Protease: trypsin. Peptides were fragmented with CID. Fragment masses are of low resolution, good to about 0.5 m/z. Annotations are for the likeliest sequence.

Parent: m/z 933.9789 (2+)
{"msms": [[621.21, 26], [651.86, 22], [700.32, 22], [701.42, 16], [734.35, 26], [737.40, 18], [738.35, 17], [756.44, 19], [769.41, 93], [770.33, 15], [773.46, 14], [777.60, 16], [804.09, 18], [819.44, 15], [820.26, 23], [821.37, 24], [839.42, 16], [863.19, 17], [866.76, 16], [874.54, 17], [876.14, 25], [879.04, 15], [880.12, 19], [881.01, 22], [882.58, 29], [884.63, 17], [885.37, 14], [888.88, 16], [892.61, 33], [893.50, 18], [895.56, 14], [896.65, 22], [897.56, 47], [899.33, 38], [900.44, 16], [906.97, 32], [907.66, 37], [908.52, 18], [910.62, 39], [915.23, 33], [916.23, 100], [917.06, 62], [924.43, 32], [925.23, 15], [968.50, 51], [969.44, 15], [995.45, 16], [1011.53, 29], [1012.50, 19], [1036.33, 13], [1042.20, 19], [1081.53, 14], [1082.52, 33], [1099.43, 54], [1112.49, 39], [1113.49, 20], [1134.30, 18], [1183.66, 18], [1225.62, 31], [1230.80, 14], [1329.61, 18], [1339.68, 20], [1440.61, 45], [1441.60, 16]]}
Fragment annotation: [(621.21, "y5"), (734.35, "y6"), (897.56, "y7"), (1011.53, "y8"), (1112.49, "y9"), (1225.62, "y10"), (1339.68, "y11"), (1440.61, "y12"), (777.60, "y13 2+"), (737.40, "b7-H2O"), (839.42, "b8-NH3"), (1329.61, "b12-H2O"), (1012.50, "y8 13C"), (1113.49, "y9 13C"), (1441.60, "y12 13C")]
Best candidate: ELAITNLTNYLTEESR
Assignment confidence: 0.99
Formula: C80H131N21O30; Matched intensity: 23%; Cleavages seen: 9 of 15